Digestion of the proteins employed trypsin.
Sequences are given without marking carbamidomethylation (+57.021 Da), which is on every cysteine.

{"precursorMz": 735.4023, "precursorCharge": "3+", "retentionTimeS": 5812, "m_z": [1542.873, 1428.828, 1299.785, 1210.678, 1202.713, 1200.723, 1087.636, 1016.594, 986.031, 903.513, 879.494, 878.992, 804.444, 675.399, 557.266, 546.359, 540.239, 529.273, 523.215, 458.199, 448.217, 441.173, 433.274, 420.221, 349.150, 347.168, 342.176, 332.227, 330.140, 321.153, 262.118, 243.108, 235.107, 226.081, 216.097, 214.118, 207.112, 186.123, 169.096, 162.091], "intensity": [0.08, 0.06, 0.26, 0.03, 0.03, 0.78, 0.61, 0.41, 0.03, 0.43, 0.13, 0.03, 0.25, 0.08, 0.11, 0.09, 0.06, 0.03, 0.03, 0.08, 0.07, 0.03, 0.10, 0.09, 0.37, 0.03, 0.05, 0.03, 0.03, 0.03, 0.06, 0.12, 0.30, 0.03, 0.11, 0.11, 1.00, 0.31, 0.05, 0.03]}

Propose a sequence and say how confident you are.
SFNVSQNQVLAIVEELTGKK (prob. 0.99)

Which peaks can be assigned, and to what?
GK internal	186.123
a2	207.112
NV internal	214.118
SQ internal	216.097
b2	235.107
QN internal	243.108
FN internal	262.118
a3	321.153
SQN internal	330.140
y3	332.227
NQV internal	342.176
b3	349.150
a4	420.221
y4	433.274
b4	448.217
SQNQ internal	458.199
y5	546.359
y6	675.399
y7	804.444
y16 2+	878.992
y8	903.513
y9	1016.594
y10	1087.636
y11	1200.723
y12	1299.785

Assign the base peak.
For m/z 207.112, the assignment is a2: the first 2 residues (SF), charge 1+, minus CO.

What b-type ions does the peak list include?
b2, b3 and b4.

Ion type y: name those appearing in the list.
y3, y4, y5, y6, y7, y8, y9, y10, y11, y12 and y16.

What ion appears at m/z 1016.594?
m/z 1016.594 is y9: the last 9 residues (IVEELTGKK), charge 1+.